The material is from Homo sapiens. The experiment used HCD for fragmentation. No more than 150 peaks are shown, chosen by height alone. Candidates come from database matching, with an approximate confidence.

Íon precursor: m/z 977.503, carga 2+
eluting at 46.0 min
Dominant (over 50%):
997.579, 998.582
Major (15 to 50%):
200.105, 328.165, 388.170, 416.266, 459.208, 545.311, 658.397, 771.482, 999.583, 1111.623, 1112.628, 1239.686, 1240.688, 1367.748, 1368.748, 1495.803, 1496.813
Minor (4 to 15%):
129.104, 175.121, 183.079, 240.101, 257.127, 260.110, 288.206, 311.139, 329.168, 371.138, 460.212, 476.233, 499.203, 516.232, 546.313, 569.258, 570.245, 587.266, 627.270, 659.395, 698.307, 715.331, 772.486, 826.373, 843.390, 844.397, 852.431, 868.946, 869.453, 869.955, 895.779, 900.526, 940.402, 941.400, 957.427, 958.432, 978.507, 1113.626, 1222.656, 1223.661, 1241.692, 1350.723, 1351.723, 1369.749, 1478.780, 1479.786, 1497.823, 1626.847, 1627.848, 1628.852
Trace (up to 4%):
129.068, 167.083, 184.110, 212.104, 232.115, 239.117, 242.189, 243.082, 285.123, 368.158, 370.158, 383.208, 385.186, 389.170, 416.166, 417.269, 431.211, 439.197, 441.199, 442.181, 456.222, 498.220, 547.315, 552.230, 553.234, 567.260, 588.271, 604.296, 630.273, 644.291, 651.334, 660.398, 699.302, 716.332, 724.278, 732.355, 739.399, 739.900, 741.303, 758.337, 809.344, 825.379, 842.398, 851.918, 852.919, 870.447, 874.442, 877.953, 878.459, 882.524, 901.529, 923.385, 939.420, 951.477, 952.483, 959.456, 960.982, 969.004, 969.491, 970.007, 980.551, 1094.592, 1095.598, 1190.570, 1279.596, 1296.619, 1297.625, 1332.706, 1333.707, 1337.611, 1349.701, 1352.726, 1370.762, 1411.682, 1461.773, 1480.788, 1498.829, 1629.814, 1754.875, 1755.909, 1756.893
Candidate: AQQMQQQNPELIEQLR, probability 99%
Mods: none
Calculated mass: 1952.9738 Da
Explained intensity: 85%
Backbone bonds with an ion: 14 of 15
Source protein: Small glutamine-rich tetratricopeptide repeat-containing protein alpha (SGTA, O43765)
Location: 281-296
Species: Homo sapiens
Precursor neutral mass: 1952.991 Da
Order not shown by the fragments: A1-Q2
Peak assignments: 175.121 y1, 288.206 y2, 416.266 y3, 545.311 y4, 658.397 y5, 771.482 y6, 900.526 y7, 997.579 y8, 1111.623 y9, 1239.686 y10, 1367.748 y11, 1495.803 y12, 1626.847 y13, 877.953 y14++, 200.105 b2, 328.165 b3, 459.208 b4, 587.266 b5, 715.331 b6, 843.390 b7, 957.427 b8, 1296.619 b11, 980.551 y8-NH3, 1094.592 y9-NH3, 1222.656 y10-NH3, 1350.723 y11-NH3, 1478.780 y12-NH3, 739.399 y12-H2O++, 868.946 y14-H2O++, 183.079 b2-NH3, 311.139 b3-NH3, 441.199 b4-H2O, 442.181 b4-NH3, 569.258 b5-H2O, 570.245 b5-NH3, 698.307 b6-NH3, 825.379 b7-H2O, 939.420 b8-H2O, 940.402 b8-NH3, 1279.596 b11-NH3, 431.211 a4, 184.110 internal-NP-CO, 212.104 internal-NP, 232.115 internal-QM-CO, 257.127 internal-QQ, 260.110 internal-QM, 385.186 internal-QQQ, 388.170 internal-QQM, 516.232 internal-QQMQ, 329.168 b3 iso1, 389.170 internal-QQM iso1, 417.269 y3 iso1, 460.212 b4 iso1, 546.313 y4 iso1, 547.315 y4 iso2, 588.271 b5 iso1, 659.395 y5 iso1, 660.398 y5 iso2, 716.332 b6 iso1, 739.900 y12-H2O++ iso1, 772.486 y6 iso1, 844.397 b7 iso1, 869.453 y14-H2O++ iso1, 869.955 y14-H2O++ iso2, 878.459 y14++ iso1, 901.529 y7 iso1, 941.400 b8-NH3 iso1, 958.432 b8 iso1, 998.582 y8 iso1, 999.583 y8 iso2, 1095.598 y9-NH3 iso1, 1112.628 y9 iso1, 1113.626 y9 iso2, 1223.661 y10-NH3 iso1, 1240.688 y10 iso1, 1241.692 y10 iso2, 1297.625 b11 iso1, 1351.723 y11-NH3 iso1, 1352.726 y11-NH3 iso2, 1368.748 y11 iso1, 1369.749 y11 iso2, 1370.762 y11 iso3, 1479.786 y12-NH3 iso1, 1480.788 y12-NH3 iso2, 1496.813 y12 iso1, 1497.823 y12 iso2, 1498.829 y12 iso3, 1627.848 y13 iso1, 1628.852 y13 iso2